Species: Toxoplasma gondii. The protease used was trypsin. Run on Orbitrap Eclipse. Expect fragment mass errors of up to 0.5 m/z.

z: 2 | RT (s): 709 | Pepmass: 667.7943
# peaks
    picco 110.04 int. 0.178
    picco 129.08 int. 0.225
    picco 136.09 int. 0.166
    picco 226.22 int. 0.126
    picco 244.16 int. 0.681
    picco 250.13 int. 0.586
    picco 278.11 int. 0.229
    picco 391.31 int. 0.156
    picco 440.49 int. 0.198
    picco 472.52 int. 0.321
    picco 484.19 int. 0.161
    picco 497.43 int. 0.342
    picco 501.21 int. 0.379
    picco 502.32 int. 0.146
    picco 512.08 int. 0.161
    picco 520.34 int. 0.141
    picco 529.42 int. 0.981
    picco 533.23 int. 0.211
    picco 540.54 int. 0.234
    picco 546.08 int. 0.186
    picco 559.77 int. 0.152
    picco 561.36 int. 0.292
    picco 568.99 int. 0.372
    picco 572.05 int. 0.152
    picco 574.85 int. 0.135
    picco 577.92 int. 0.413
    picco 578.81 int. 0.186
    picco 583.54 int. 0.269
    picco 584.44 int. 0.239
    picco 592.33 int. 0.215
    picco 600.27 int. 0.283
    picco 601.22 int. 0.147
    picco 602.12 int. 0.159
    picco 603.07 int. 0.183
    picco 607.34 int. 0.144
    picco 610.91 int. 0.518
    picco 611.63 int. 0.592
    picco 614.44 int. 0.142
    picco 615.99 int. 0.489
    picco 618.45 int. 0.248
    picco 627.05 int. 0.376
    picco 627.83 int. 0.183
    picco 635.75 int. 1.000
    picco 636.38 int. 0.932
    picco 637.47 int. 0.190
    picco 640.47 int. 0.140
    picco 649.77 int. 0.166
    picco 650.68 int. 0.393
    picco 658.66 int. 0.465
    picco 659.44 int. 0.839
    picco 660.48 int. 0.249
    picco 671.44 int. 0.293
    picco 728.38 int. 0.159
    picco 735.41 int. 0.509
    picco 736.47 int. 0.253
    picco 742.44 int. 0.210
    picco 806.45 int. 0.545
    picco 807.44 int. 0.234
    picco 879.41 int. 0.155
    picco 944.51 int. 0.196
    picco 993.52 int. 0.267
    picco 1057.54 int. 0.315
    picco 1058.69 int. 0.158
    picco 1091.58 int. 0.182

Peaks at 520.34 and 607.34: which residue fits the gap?
Subtraction gives 87.00, which matches the residue mass of serine (S) (87.03).

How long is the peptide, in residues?
The peptide has 13 residues.

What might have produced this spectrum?
NYGGHAGASEM(+15.99)PK
Estimated confidence: 0.99
Alternative assignments: none

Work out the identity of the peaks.
244.16 y2; 391.31 y3; 520.34 y4; 607.34 y5; 735.41 y7; 806.45 y8; 472.52 y9^2; 1057.54 y11; 610.91 y12^2; 278.11 b2; 600.27 b6; 728.38 b8; 944.51 b10; 1091.58 b11; 129.08 y1-H2O; 226.22 y2-H2O; 250.13 a2; 501.21 y10^2 or a5; 529.42 y11^2 or b5; 658.66 parent-H2O^2; 110.04 imm(H); 136.09 imm(Y); 601.22 b6 M+1; 736.47 y7 M+1; 807.44 y8 M+1; 1058.69 y11 M+1

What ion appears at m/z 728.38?
m/z 728.38 corresponds to b8, i.e. the first 8 residues (NYGGHAGA), charge 1+.

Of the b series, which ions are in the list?
b2, b6, b8, b10 and b11.